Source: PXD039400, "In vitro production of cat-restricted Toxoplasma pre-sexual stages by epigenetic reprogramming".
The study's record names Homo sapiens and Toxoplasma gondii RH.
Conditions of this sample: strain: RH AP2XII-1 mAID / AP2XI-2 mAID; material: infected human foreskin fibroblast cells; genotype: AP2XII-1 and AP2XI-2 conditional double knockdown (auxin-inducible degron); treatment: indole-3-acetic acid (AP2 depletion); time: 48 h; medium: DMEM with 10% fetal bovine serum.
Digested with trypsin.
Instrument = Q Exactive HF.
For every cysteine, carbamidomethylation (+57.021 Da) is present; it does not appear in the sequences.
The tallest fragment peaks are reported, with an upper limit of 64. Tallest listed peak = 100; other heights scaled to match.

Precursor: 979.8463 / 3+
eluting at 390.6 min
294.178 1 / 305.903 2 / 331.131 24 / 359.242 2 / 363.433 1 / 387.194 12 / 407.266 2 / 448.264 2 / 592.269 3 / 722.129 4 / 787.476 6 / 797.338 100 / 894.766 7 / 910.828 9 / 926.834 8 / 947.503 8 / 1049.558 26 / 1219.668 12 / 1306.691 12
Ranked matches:
- QPPM[Oxidation]PPVLAPAPASNFSGIFDSLLDALR [0.90]
Modifications: oxidation on M4; Monoisotopic mass: 2936.5106 Da; Matched intensity: 29%; Bonds covered: 7 of 27; Protein's organism: Toxoplasma gondii; Neutral mass: 2936.517 Da; Stretches of unproven order: Q1-A9, P10-F16, G18-I19, F20-D21, S22-L23, L24-D25, A26-R28
Peak identities:
1049.558	y9+
1219.668	y11+
1306.691	y12+
947.503	b9+
787.476	y7+
359.242	y3+
407.266	int(PPVL)
294.178	y5++